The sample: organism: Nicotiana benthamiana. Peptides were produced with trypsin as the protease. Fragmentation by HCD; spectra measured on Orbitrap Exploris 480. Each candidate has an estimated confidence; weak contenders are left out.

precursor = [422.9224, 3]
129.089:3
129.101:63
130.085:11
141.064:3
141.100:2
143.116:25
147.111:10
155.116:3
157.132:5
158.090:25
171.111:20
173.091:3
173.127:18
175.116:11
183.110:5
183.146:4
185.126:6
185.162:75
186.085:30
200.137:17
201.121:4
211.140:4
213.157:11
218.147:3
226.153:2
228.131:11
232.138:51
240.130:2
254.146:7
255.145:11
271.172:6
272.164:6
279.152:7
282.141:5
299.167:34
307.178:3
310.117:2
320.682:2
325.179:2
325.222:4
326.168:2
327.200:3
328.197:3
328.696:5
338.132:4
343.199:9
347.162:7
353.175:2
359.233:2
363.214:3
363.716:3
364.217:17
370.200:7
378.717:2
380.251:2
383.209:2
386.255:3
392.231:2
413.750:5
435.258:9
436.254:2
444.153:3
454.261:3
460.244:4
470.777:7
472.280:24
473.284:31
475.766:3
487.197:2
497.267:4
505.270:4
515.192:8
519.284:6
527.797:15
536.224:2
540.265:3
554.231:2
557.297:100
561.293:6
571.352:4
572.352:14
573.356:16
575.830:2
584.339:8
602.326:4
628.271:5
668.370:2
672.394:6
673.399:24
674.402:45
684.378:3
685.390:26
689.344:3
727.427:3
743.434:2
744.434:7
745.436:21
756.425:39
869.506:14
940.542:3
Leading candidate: VINALAKPIDGR (99%)
Backbone bonds with an ion: 11 of 11
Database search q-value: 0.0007
Neutral mass: 1265.745 Da
Residues the ladder does not order: none
Identified fragments: y5+ = 557.297, a2+ = 185.162, y2+ = 232.138, y7+ = 756.425, int. INA = 299.167, int. NA = 186.085, y6+ = 685.390, y1-NH3+ = 158.090, int. AK = 200.137, y10++ = 527.797, y8+ = 869.506, b2+ = 213.157, int. IN = 228.131, y1+ = 175.116, y8++ = 435.258, y6++ = 343.199, y11++ = 584.339, y7-NH3++ = 370.200, y5++ = 279.152, y9++ = 470.777, y3+ = 347.162, y10-NH3++ = 519.284, int. AL = 185.126, int. AL-CO = 157.132, y4+ = 460.244, int. PI-CO = 183.146, int. PI = 211.140, b3+ = 327.200, int. KPID = 454.261, y9+ = 940.542, y7++ = 378.717, int. KP = 226.153, y6-NH3+ = 668.370, int. PID = 326.168, y11-NH3++ = 575.830
Likely co-fragmented peptide: VATVSLPR (2+, m/z 421.76): b2+ = 171.111, y4+ = 472.280, y5+ = 571.352, y6+ = 672.394, y7+ = 743.434